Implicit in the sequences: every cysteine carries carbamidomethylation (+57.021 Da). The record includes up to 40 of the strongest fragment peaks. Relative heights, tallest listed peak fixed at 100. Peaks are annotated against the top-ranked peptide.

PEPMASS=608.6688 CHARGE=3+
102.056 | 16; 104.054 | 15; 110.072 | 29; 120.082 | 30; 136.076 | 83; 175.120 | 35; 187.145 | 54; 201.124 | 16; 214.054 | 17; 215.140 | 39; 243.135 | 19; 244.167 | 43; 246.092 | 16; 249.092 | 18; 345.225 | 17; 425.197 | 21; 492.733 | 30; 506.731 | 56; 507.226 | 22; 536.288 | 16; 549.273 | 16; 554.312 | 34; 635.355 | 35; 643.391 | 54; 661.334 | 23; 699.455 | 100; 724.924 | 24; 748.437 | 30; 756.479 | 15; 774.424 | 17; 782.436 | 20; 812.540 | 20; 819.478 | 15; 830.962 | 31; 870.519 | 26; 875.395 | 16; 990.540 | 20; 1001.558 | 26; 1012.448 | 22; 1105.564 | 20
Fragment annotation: immonium H (110.072), immonium Y (136.076), y1 (175.120), y3 (345.225), b8 2+ (506.731), y15 3+ (554.312), y7 (699.455), y13 2+ (724.924), y14 2+ (782.436), y8 (812.540), y15 2+ (830.962), b7 (875.395), b8 (1012.448)
Leading candidate: YPDIRDDHIGALLAVR (confidence 0.99)
From protein: Exocyst complex component 3 (EXOC3, O60645) | Residues: 685-700 | Protein's organism: Homo sapiens | Measured neutral mass: 1822.985 Da

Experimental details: Origin (species): Homo sapiens. Experimental condition: material: cell line; clinical group: cervical cancer; strain: ME180. The proteins were cleaved with trypsin. Note that fragmentation was by HCD.